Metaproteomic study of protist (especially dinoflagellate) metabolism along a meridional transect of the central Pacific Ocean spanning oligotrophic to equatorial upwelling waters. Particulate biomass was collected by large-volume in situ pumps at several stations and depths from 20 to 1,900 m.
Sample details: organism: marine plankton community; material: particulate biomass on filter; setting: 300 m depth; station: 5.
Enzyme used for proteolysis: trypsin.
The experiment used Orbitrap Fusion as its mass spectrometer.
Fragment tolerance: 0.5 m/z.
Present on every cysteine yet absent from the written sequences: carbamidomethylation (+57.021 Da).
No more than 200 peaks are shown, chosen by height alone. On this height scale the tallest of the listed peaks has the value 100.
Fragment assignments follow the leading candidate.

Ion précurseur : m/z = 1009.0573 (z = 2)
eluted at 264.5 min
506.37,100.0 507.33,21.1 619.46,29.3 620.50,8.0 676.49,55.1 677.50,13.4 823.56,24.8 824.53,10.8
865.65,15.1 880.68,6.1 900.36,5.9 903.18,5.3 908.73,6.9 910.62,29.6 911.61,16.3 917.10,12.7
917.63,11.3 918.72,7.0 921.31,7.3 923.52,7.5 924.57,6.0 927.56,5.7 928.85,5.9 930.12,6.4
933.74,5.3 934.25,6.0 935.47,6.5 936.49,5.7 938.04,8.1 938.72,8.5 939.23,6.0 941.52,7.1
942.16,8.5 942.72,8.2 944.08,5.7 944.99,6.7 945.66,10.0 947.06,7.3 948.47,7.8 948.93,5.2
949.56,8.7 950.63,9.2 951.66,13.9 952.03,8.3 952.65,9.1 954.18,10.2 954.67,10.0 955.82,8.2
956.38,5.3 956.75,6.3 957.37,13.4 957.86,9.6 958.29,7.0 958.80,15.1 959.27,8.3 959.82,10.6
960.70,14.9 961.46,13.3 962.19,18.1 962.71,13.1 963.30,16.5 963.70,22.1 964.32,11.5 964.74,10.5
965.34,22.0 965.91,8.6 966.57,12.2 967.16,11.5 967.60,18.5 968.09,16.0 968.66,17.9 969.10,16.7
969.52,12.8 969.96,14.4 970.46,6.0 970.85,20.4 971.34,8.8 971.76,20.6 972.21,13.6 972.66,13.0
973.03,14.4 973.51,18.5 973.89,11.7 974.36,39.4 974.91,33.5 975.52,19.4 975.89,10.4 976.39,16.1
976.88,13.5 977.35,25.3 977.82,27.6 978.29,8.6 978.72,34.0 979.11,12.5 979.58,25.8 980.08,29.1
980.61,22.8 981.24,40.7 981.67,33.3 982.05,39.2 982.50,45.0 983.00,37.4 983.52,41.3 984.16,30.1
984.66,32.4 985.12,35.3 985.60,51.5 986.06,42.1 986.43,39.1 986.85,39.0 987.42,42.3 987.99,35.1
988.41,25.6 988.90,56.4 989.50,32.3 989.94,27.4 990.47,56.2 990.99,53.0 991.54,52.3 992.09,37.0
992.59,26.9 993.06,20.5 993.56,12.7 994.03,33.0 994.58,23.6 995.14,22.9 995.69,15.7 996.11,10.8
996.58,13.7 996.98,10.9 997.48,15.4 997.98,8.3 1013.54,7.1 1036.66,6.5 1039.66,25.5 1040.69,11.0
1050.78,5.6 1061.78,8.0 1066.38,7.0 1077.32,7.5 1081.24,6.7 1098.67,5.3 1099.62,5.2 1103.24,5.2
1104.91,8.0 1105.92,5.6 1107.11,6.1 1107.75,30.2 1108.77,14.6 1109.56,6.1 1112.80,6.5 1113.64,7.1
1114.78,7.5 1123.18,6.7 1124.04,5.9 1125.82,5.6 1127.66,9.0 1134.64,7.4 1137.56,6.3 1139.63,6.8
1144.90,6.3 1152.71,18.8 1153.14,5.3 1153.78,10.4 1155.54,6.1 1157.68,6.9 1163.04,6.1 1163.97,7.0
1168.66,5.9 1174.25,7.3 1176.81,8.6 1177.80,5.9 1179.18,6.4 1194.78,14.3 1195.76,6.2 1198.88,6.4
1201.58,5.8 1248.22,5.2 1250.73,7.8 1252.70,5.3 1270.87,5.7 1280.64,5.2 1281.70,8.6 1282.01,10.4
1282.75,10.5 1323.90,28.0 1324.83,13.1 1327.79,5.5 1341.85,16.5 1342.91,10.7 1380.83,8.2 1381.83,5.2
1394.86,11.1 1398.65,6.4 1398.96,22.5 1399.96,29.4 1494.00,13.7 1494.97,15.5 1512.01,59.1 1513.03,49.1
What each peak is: 506.37: y4; 619.46: y5 +L; 676.49: y6 +G; 823.56: y7 +F; 910.62: y8 +S; 1039.66: y9 +E; 1152.71: y10 +L; 1281.70: y11 +E; 1394.86: y12 +L; 865.65: b8; 978.72: b9 +L; 1107.75: b10 +E; 1194.78: b11 +S; 1341.85: b12 +F; 1398.96: b13 +G; 1512.01: b14 +L; 1134.64: y10-H2O; 960.70: b9-H2O; 1176.81: b11-H2O; 1323.90: b12-H2O; 1380.83: b13-H2O; 1494.00: b14-H2O; 507.33: y4+i; 620.50: y5+i; 677.50: y6+i; 824.53: y7+i; 911.61: y8+i; 1040.69: y9+i; 1108.77: b10+i; 1177.80: b11-H2O+i; 1195.76: b11+i; 1324.83: b12-H2O+i; 1342.91: b12+i; 1381.83: b13-H2O+i; 1494.97: b14-H2O+i; 1513.03: b14+i
Suggested sequence: LAPEVILELESFGLPFSR, 0.99
Mass error: +3.4 ppm; Explained intensity: 24%; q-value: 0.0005; Order not shown by the fragments: L1-I6, P15-R18